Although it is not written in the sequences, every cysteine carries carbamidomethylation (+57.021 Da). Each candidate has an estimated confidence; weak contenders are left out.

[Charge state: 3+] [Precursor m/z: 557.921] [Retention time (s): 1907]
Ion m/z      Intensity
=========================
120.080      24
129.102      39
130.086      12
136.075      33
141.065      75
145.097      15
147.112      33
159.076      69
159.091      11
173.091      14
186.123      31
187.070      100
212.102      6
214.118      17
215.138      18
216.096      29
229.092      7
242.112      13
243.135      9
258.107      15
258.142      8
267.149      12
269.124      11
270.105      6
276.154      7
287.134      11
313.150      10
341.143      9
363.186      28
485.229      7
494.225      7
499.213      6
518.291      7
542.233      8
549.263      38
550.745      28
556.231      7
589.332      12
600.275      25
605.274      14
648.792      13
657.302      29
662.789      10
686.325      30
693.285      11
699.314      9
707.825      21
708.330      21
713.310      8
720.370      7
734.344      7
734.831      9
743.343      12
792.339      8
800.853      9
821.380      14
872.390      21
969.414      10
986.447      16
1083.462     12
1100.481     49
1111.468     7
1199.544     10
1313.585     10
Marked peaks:
- y1 +K, 147.112
- y2 +E, 276.154
- y3 +S, 363.186
- y4 +W, 549.263
- y5 +H, 686.325
- y6 +W, 872.390
- y7 +N, 986.447
- y8 +N, 1100.481
- y8(2+), 550.745
- y9 +V, 1199.544
- y9(2+), 600.275
- y10 +N, 1313.585
- y10(2+), 657.302
- y11(2+) +T, 707.825
- y12(2+) +A, 743.343
- y13(2+) +D, 800.853
- b2 +AD, 187.070
- b3 +A, 258.107
- y1-18, 129.102
- y1-17, 130.086
- y2-18, 258.142
- y3-18(2+), 173.091
- y8-17, 1083.462
- y8-17(2+), 542.233
- y10-17(2+), 648.792
- y11-17(2+), 699.314
- y12-18(2+), 734.344
- y12-17(2+), 734.831
- y13-17(2+), 792.339
- b4-18, 341.143
- a2, 159.076
- NV-28 internal, 186.123
- NV internal, 214.118
- TN internal, 216.096
- NN internal, 229.092
- ATN-18 internal, 269.124
- ATN internal, 287.134
- imm(W), 159.091
- y11(2+) iso1, 708.330
Candidate: ADATNVNNWHWSEK
Confidence: 0.99
Not ruled out: none
Modifications: none
Formula: C73H102N22O24
Calculated monoisotopic mass: 1670.7437 Da
Explained intensity: 71%
Cleavages seen: 13 of 13
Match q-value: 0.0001
Source protein: Activator of Hsp90 ATPase AHSA1-like N-terminal domain-containing protein (ahsa-1, Q93168)
Residues the ladder does not order: none

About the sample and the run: The biological material was derived from Caenorhabditis elegans. Sample conditions: material: embryos; treatment: heat stress (26 °C); extract: GFP-Trap immunoprecipitation. Peptides were generated by digestion with trypsin. How were the spectra acquired? On Orbitrap Exploris 480, using HCD.